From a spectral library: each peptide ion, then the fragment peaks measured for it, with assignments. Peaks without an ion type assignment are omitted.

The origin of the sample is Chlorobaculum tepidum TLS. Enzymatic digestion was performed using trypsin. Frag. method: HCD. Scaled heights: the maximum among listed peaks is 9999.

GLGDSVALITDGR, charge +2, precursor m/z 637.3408
185.128:691 (AL internal)
187.108:535 (SV internal)
228.134:895 (b(3))
232.140:4357 (y(2))
258.145:654 (SVA internal)
260.087:588 (GDS internal)
286.140:520 (LGD internal)
343.161:870 (b(4))
347.167:540 (y(3))
412.183:510 (b(5)-H2O)
430.194:601 (b(5))
448.215:2600 (y(4))
561.299:3554 (y(5))
674.383:3879 (y(6))
745.420:9999 (y(7))
844.489:2810 (y(8))
931.520:3003 (y(9))
1046.546:1052 (y(10))
1085.556:521 (y(11)-H2O)
1103.569:4194 (y(11))
Confidence: 0.99

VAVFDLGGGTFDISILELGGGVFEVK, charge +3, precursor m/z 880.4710
201.123:1335 (IS internal)
215.138:1047 (LE-CO internal)
243.133:2558 (LE internal)
246.181:2071 (y(2))
263.103:1130 (FD internal)
270.181:1213 (b(3))
271.140:1130 (GGGV internal)
277.118:1573 (FE internal)
318.181:814 (AVF internal)
357.213:1291 (y(3)-H2O)
362.170:914 (VFD internal)
375.224:821 (y(3))
376.187:1550 (FDL internal)
433.209:1146 (AVFD internal)
514.268:826 (b(5)-H2O)
522.292:3603 (y(4))
532.278:1063 (b(5))
645.360:1597 (b(6))
678.384:1108 (y(6))
735.403:2863 (y(7))
792.424:9999 (y(8))
905.507:4665 (y(9))
917.469:832 (b(10))
1034.552:3818 (y(10))
1147.636:2386 (y(11))
1179.569:2215 (b(12))
1361.672:2612 (b(14)-H2O)
Confidence: 0.99